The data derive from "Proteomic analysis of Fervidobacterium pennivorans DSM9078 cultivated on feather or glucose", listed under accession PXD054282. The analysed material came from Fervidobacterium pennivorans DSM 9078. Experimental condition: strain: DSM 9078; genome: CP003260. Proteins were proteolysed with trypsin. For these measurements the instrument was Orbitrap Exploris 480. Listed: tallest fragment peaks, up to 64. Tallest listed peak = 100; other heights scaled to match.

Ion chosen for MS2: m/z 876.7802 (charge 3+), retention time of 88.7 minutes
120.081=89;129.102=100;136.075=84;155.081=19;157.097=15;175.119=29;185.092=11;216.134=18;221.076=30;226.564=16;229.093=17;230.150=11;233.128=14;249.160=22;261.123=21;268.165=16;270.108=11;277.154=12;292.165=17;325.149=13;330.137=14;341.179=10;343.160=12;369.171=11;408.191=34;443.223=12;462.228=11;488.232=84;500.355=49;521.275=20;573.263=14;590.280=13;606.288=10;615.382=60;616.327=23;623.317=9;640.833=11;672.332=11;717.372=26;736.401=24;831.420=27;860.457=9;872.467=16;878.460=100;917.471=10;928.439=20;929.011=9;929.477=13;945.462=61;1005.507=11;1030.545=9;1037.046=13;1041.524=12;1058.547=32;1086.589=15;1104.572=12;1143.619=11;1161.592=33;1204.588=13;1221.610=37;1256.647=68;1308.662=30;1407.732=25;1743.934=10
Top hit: SKPYFLPDGVGFVYLNNTKPGLSD 0.98
Modified residues: none; Elemental formula: C123H182N28O36; Error: -3.2 ppm; Matched intensity: 59%; Bonds covered: 16 of 23; From protein: ABC-type dipeptide transport system, periplasmic component (Ferpe_0409, H9UAK6); Position in protein: 276-299; Neutral mass: 2627.319 Da; Specificity: one end was not made by the enzyme
Ions assigned: 120.081 imm F; 136.075 imm Y; 155.081 internal PG; 157.097 b3++; 216.134 b2; 221.076 y2; 229.093 internal NN; 230.150 internal TK; 233.128 internal PY-CO; 249.160 internal YL-CO; 261.123 internal PY; 268.165 internal PGL; 270.108 internal PDG; 277.154 internal YL; 408.191 internal PYF; 443.223 internal LNNT; 488.232 y5; 521.275 internal PYFL; 573.263 internal PDGVGF; 606.288 b5-NH3; 616.327 y6; 623.317 b5; 717.372 y7; 736.401 b6; 831.420 y8; 928.439 y9-NH3; 945.462 y9; 1005.507 b9; 1041.524 y10-NH3; 1058.547 y10; 1104.572 b10; 1161.592 b11; 1204.588 y11-NH3; 1221.610 y11; 1308.662 b12; 1407.732 b13